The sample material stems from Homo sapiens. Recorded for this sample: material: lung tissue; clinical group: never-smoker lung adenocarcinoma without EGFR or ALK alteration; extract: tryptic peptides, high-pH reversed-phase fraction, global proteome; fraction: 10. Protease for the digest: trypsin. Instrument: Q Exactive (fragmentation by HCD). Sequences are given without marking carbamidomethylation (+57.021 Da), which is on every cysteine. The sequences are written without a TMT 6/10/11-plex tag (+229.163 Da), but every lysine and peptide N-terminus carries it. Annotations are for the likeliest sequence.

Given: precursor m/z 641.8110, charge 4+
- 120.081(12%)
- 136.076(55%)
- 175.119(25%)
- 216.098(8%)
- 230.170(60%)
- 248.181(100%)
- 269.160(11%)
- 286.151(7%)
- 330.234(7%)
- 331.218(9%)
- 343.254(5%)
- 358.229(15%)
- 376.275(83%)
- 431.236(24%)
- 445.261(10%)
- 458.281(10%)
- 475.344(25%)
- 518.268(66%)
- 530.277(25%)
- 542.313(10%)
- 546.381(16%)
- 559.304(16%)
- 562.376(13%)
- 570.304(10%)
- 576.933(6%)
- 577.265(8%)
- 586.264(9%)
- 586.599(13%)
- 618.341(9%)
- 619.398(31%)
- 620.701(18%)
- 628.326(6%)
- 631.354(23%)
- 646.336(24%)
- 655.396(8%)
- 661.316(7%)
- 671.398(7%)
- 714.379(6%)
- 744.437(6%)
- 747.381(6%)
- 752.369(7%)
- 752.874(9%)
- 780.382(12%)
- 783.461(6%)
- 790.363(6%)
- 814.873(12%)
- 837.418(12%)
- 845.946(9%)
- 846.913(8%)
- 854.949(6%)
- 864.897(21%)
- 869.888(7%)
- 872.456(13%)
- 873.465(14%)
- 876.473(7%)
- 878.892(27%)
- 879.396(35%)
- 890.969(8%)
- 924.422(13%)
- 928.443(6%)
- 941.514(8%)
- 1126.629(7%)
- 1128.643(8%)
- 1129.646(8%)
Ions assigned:
m/z 120.081: imm F
m/z 136.076: imm Y
m/z 175.119: y(1)
m/z 216.098: internal SGA
m/z 230.170: intact tag
m/z 286.151: y(2)-NH3
m/z 330.234: a(1)
m/z 358.229: b(1)
m/z 431.236: y(4)
m/z 445.261: b(2)
m/z 518.268: y(5)
m/z 530.277: y(10)^2+
m/z 559.304: b(3)
m/z 618.341: a(4)
m/z 628.326: b(4)-H2O
m/z 631.354: y(6)
m/z 646.336: b(4)
m/z 744.437: y(7)
m/z 747.381: y(13)^2+
m/z 924.422: b(6)
Candidates, best first:
* QSNSYDM(ox)FMRGEEILSGAQR - 0.80
* QSNSYDMFM(ox)RGEEILSGAQR - 0.10
The peaks do not settle the modification site.
Measured neutral mass: 2563.215 Da